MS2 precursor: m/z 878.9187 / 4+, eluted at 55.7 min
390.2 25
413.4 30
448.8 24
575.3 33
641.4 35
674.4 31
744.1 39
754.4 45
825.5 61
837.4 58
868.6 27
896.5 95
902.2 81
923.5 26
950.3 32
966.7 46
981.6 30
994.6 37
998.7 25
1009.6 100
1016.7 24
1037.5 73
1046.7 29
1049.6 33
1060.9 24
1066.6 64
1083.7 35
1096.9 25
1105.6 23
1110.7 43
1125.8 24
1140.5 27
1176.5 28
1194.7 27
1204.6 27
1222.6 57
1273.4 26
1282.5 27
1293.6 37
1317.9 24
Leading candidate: RAEINGLAALGKYEGSGDEC(cam)GAAGQSLYVANHAY (0.99)
PTMs: carbamidomethylation on C20; Precursor error: +0.9 ppm; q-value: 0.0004; Neutral mass: 3511.646 Da
Ions assigned:
m/z 390.2: y3
m/z 413.4: b8^2
m/z 448.8: b9^2
m/z 575.3: y5
m/z 641.4: b6
m/z 674.4: y6
m/z 744.1: b14^2
m/z 754.4: b7
m/z 825.5: b8
m/z 837.4: y7
m/z 868.6: a9
m/z 896.5: b9
m/z 902.2: b18^2
m/z 950.3: y8
m/z 966.7: b19^2
m/z 981.6: a10
m/z 1009.6: b10
m/z 1037.5: y9
m/z 1046.7: b20^2
m/z 1049.6: b11-17
m/z 1066.6: b11
m/z 1110.7: b22^2
m/z 1194.7: b12
m/z 1204.6: y11-18
m/z 1222.6: y11
m/z 1282.5: b26^2
m/z 1293.6: y12

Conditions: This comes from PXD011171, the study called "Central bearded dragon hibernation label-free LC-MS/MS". Derived from Pogona vitticeps. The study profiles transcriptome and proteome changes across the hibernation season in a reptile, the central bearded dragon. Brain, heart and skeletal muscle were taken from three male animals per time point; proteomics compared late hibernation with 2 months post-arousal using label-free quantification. The digestion used trypsin. Measured on Orbitrap Fusion Lumos. Expect fragment mass errors of up to 0.5 m/z.